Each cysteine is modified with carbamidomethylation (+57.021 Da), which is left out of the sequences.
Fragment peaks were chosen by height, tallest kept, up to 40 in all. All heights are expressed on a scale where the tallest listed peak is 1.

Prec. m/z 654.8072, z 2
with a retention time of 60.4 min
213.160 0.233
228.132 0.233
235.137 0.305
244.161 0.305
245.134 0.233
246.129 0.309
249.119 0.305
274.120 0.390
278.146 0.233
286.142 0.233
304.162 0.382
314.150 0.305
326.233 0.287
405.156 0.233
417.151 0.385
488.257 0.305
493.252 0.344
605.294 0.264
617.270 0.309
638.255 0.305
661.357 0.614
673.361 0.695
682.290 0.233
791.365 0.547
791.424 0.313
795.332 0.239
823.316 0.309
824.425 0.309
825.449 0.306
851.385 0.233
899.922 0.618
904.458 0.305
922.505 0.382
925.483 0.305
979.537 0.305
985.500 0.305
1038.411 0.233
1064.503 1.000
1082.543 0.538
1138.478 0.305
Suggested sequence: MLCIQIMDER
Match confidence: 90%
Calculated mass: 1307.6036 Da; Mass error: -2.9 ppm; Share of listed intensity explained: 19%; Bonds covered: 4 of 9; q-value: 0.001; Residues whose order the peaks leave open: M1-L2, Q5-D8, E9-R10
Fragment matches: 304.16 -> y2; 791.37 -> y6; 904.46 -> y7; 1064.50 -> y8; 245.13 -> b2; 405.16 -> b3

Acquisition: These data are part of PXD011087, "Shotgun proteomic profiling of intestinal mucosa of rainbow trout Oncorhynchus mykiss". The sample was taken from Oncorhynchus mykiss. Experimental condition: material: posterior intestinal mucosa; treatment: Yersinia ruckeri biotype 2 (A7959-11) bath exposure; time: 3 days post exposure; extract: FASP tryptic digest. Cleavage enzyme: trypsin. Spectra from TripleTOF 5600.